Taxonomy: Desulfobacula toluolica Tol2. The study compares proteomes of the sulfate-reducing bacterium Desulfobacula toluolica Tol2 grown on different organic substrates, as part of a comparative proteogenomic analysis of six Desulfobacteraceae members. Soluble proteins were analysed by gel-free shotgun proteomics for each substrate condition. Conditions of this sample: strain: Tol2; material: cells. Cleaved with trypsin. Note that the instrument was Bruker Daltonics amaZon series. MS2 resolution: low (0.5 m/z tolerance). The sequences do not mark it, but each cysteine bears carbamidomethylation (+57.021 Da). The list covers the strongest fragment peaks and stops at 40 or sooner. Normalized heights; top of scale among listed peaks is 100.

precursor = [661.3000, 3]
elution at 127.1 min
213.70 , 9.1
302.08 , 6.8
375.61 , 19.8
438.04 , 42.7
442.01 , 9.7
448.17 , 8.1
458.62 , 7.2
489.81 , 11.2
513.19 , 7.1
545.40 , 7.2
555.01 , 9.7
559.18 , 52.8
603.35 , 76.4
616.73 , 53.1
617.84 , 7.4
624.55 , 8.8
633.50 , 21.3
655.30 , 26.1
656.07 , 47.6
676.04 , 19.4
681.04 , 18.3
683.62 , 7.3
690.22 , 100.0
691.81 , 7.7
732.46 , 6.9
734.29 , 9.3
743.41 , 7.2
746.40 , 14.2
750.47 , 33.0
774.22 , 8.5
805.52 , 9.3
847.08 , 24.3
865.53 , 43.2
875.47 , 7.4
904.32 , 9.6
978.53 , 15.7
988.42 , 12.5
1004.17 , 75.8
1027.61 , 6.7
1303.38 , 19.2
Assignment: CSDRCPVEIDFPAFIR
ID confidence: firm
Modified residues: only the fixed ones; Formula: C86H132N24O26S2; Monoisotopic mass: 1980.9186 Da; Backbone bonds with an ion: 7 of 15; Measured neutral mass: 1980.878 Da; Stretches of unproven order: C1-V7, P12-A13, F14-I15
Peak identities:
y5 2+	302.08
y6 2+	375.61
b7 2+	438.04
y8 2+	489.81
y9-H2O 2+	545.40
b9 2+	559.18
y5	603.35
b10 2+	616.73
parent-H2O 3+	655.30
b11 2+	690.22
y6	750.47
b13 2+	774.22
y7	865.53
b7	875.47
b15 2+	904.32
y8	978.53
b8	1004.17